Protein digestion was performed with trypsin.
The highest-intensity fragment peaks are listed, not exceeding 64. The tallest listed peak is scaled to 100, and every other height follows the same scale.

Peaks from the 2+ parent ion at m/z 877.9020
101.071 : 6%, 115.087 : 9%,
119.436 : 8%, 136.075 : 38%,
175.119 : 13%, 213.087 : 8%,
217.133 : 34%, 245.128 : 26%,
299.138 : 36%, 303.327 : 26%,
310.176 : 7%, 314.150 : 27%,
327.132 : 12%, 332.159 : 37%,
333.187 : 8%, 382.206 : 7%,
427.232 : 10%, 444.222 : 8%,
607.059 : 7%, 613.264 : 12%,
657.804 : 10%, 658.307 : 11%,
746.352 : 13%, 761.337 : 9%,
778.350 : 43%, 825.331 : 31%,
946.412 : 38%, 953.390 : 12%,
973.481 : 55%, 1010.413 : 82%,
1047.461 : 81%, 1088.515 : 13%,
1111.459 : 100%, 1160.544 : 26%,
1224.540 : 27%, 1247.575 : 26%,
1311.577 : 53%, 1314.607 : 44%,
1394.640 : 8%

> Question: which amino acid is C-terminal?
R = arginine.

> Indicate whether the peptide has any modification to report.
Yes, specifically carbamidomethylation on C11 and oxidation on M14.

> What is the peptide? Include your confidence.
GAAPFSITGQC[Carbamidomethyl]NAM[Oxidation]GTR, 0.99

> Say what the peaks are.
1111.459 (y_10); 1010.413 (y_9); 1047.461 (y_10-CH4SO); 1311.577 (y_12); 778.350 (y_14^2); 946.412 (y_9-CH4SO); 332.159 (internal PFS); 825.331 (y_7); 1224.540 (y_11); 314.150 (internal PFS-H2O); 1247.575 (y_12-CH4SO); 1160.544 (y_11-CH4SO); 175.119 (y_1); 746.352 (y_14-CH4SO^2); 953.390 (y_8); 761.337 (y_7-CH4SO); 1394.640 (y_13-CH4SO); 444.222 (b_5); 333.187 (y_3); 101.071 (a_2)

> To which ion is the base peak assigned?
m/z 1111.459 is y_10: the last 10 residues (TGQCNAMGTR), charge 1+.